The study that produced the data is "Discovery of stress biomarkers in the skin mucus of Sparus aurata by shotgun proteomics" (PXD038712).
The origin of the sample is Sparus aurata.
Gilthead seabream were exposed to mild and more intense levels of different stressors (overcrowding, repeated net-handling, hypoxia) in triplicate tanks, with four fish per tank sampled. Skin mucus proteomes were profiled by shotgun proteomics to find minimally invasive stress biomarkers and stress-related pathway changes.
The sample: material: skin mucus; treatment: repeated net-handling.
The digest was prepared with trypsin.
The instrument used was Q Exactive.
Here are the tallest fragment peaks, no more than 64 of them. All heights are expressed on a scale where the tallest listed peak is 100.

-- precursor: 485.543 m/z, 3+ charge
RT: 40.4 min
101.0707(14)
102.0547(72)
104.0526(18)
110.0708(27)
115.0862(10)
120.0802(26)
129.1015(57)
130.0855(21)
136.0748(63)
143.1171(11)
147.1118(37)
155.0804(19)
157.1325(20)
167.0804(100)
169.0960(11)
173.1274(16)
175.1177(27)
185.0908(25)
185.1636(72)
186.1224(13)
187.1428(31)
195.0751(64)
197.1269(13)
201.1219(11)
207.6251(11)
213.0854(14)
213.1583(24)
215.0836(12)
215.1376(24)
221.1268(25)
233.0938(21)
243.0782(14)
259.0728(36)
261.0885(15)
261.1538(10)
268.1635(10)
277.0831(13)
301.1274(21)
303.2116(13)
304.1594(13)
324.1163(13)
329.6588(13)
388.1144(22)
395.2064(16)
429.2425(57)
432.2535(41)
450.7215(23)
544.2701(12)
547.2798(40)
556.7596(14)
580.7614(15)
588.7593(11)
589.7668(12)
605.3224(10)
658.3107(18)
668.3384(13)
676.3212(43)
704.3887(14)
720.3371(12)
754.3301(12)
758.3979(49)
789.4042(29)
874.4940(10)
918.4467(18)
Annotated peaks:
* 102.0547 = a1
* 104.0526 = immonium M
* 129.1015 = y1-H2O
* 130.0855 = y1-NH3
* 147.1118 = y1
* 207.6251 = y3-H2O^2
* 213.0854 = b2-CH4SO
* 259.0728 = b2-H2O
* 277.0831 = b2
* 303.2116 = y2
* 329.6588 = y5-H2O^2
* 388.1144 = b3-H2O
* 395.2064 = y6^2
* 432.2535 = y3
* 450.7215 = y7-H2O^2
* 547.2798 = y4
* 580.7614 = y9-H2O^2
* 589.7668 = y9^2
* 658.3107 = y5-H2O
* 676.3212 = y5
* 789.4042 = y6
* 918.4467 = y7
Peptide call: EM[Oxidation]EMELEDERK, very strong, 99%
PTMs: oxidation on M2; Chemical formula: C57H95N15O25S2; Backbone bonds with an ion: 8 of 10; Source protein: Myosin-9 (MYH9, A0A671YF00); Location: 1605-1615; Precursor neutral mass: 1453.607 Da